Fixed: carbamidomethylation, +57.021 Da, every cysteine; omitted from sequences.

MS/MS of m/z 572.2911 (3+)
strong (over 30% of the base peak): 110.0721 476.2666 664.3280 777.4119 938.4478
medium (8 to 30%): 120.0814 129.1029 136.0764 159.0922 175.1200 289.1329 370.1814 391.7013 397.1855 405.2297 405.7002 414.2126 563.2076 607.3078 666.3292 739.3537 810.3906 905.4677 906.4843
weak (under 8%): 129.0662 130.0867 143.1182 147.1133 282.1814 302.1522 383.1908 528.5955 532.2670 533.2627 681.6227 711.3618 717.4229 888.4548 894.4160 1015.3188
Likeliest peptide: LYHPNNAQLGMAVMR
Confidence: 0.99
Modified residues: none | Chemical formula: C74H119N23O20S2 | Error: +4.2 ppm | Protein: Histone-lysine N-methyltransferase SMYD1 (SMYD1, Q8NB12) | Residues: 384-398 | Taxon: Homo sapiens | Precursor neutral mass: 1713.851 Da | Order not shown by the fragments: L1-H3, P4-N6, V13-M14
Annotated peaks: 664.3280 y6; 777.4119 y7; 476.2666 y4; 938.4478 b8; 110.0721 H immonium; 414.2126 b3; 810.3906 b7; 607.3078 y5; 739.3537 b6; 405.7002 b7(2+); 175.1200 y1; 405.2297 y3; 289.1329 y2-NH3; 397.1855 b7-NH3(2+); 136.0764 Y immonium; 370.1814 b6(2+); 905.4677 y8; 888.4548 y8-NH3; 711.3618 a6; 302.1522 int. LGM

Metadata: The sample was prepared from Homo sapiens. Proteins were subjected to digestion with trypsin. Dissociation method: HCD.